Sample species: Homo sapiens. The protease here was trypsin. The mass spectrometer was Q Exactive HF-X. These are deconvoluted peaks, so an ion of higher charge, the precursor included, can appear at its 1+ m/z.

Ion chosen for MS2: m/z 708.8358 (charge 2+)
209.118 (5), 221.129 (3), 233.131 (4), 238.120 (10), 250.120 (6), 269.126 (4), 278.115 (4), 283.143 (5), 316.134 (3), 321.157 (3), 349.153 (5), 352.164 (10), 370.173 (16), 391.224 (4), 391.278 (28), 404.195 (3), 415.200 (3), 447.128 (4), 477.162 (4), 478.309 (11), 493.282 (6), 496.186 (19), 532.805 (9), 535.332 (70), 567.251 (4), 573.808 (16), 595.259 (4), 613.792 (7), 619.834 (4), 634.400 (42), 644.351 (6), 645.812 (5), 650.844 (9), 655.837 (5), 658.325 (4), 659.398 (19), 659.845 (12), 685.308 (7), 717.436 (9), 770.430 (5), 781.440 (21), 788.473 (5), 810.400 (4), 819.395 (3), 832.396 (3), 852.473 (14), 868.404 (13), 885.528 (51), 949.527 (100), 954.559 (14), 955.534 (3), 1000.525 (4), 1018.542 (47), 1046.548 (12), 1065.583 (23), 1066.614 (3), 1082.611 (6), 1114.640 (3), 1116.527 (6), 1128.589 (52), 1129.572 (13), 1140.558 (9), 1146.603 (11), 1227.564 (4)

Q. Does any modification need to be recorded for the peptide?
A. Yes, this peptide carries phosphorylation on S4, oxidation on M7 and a heavy SILAC label on R13.

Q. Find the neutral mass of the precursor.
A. The expression (m/z − 1.00728) × 2 evaluates to 1415.657 Da.

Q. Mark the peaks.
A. 283.143 b3-H2O; 316.134 PAM[+15.9949] internal; 370.173 b4-H3PO4; 391.224 y7^2; 391.278 y3; 415.200 PAM[+15.9949]V internal; 478.309 y4; 535.332 y5; 573.808 y11-H3PO4^2; 613.792 y11-H2O^2; 634.400 y6; 659.845 precursor-H3PO4^2; 685.308 b7-H3PO4; 717.436 y7-CH4SO; 781.440 y7; 788.473 y8-CH4SO; 852.473 y8; 885.528 y9-CH4SO; 949.527 y9; 1018.542 y10-H3PO4; 1116.527 y10; 1146.603 y11-H3PO4; 1227.564 y11-NH3

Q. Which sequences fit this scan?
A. TAQS[+79.9663]PAM[+15.9949]VGSPIR[+6.0201] (prob. 99%)

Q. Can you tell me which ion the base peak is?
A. The ion y9 gives the peak at m/z 949.527; it corresponds to the last 9 residues (PAMVGSPIR), charge 1+.

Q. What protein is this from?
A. Transcription initiation factor TFIID subunit 3 (TAF3, Q5VWG9), residues 288 to 300.